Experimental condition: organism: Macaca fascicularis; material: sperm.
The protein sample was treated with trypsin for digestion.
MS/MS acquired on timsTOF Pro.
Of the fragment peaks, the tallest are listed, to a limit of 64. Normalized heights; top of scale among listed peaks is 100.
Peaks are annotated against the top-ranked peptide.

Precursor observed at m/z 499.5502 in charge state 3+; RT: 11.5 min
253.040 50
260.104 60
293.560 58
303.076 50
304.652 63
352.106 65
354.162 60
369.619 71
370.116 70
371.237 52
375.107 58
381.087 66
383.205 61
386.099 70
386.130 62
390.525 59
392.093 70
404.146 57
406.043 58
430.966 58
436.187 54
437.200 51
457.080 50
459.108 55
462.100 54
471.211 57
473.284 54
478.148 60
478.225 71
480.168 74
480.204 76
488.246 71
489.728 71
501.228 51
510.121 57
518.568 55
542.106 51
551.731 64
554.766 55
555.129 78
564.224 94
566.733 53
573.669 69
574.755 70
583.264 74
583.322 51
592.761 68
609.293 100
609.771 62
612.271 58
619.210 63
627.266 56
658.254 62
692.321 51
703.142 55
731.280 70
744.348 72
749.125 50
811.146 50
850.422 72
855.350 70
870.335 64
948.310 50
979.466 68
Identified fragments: y4 (480.204), y5++ +K (304.652), y7 +EL (850.422), y8 +E (979.466), y9++ +E (554.766), b9++ (566.733), y10-H2O++ (609.771)
First choice: MEQEEELKDMSK, high
Mass error: -16.5 ppm
Matched intensity: 11%
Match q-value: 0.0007